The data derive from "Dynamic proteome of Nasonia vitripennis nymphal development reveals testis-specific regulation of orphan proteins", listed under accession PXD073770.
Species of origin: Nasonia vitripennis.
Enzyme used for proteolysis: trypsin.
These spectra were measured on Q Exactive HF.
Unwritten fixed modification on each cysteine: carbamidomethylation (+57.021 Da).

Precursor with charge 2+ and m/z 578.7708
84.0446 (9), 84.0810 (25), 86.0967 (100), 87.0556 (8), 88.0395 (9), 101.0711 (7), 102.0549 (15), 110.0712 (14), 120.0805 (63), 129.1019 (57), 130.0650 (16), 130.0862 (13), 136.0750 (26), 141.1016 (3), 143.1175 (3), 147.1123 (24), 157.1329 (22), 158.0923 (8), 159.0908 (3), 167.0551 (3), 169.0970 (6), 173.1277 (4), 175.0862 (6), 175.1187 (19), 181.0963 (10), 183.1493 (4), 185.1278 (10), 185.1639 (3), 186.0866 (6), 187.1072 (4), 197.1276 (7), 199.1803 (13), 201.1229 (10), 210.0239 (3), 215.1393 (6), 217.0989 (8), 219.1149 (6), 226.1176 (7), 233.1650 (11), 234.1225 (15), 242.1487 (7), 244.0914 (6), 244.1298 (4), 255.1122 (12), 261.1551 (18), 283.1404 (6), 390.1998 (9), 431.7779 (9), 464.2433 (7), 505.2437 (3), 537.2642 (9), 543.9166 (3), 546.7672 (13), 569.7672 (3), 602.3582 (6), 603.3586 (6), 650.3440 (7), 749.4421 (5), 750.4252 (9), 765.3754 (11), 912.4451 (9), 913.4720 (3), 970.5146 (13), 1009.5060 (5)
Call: M(ox)PFDLFENK
Certainty: 99%
Lower-ranked matches: none
Modifications: oxidation on M1
Mass error: +0.0 ppm
Matched intensity: 55%
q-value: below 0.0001
Observed mass: 1155.527 Da
Matched peaks:
84.0446 9 immonium E-H2O
84.0810 25 immonium K-NH3
86.0967 100 immonium L/I
87.0556 8 immonium N
88.0395 9 immonium D
101.0711 7 n/a
102.0549 15 immonium E
110.0712 14 n/a
120.0805 63 immonium F
129.1019 57 y1-H2O
130.0650 16 n/a
130.0862 13 y1-NH3
136.0750 26 n/a
141.1016 3 n/a
143.1175 3 n/a
147.1123 24 y1
157.1329 22 n/a
158.0923 8 n/a
159.0908 3 n/a
167.0551 3 n/a
169.0970 6 n/a
173.1277 4 n/a
175.0862 6 n/a
175.1187 19 n/a
181.0963 10 b2-CH4SO
183.1493 4 n/a
185.1278 10 n/a
185.1639 3 n/a
186.0866 6 n/a
187.1072 4 n/a
197.1276 7 n/a
199.1803 13 n/a
201.1229 10 n/a
210.0239 3 n/a
215.1393 6 n/a
217.0989 8 a2
219.1149 6 n/a
226.1176 7 n/a
233.1650 11 n/a
234.1225 15 n/a
242.1487 7 n/a
244.0914 6 n/a
244.1298 4 y2-NH3
255.1122 12 n/a
261.1551 18 y2
283.1404 6 n/a
390.1998 9 y3
431.7779 9 n/a
464.2433 7 n/a
505.2437 3 n/a
537.2642 9 y4
543.9166 3 n/a
546.7672 13 parent-CH4SO 2+
569.7672 3 parent-H2O 2+
602.3582 6 n/a
603.3586 6 n/a
650.3440 7 y5
749.4421 5 n/a
750.4252 9 n/a
765.3754 11 y6
912.4451 9 y7
913.4720 3 n/a
970.5146 13 n/a
1009.5060 5 y8